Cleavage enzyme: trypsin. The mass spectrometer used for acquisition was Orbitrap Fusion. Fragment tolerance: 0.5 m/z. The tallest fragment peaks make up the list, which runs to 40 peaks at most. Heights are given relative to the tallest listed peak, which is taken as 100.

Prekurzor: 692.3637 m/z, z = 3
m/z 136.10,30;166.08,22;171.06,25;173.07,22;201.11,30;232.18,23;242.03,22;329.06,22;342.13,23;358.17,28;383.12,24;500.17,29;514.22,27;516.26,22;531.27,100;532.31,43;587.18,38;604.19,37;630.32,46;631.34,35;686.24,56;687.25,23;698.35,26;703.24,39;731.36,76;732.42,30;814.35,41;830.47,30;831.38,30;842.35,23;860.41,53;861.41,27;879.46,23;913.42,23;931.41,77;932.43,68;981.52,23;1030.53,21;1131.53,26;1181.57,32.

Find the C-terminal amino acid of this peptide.
It is arginine (R).

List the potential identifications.
QFVDNVQITVAETVGLEGR [0.99]

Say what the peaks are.
mz,ion
232.18,y2
358.17,b3-NH3
514.22,y5-NH3 or b9-H2O^2
516.26,y10^2
531.27,y5
532.31,y5 M+1
587.18,b5-NH3
604.19,b5
630.32,y6
703.24,b6
731.36,y7
732.42,y7 M+1
814.35,b7-NH3
831.38,b7
860.41,y8
861.41,y8 M+1
913.42,b17-H2O^2 or y9-H2O
931.41,y9
1030.53,y10
1131.53,y11

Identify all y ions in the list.
y2, y5, y6, y7, y8, y9, y10 and y11.

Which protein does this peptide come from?
Glucose-6-phosphate 1-dehydrogenase (zwf, Q118F3), residues 224 to 242.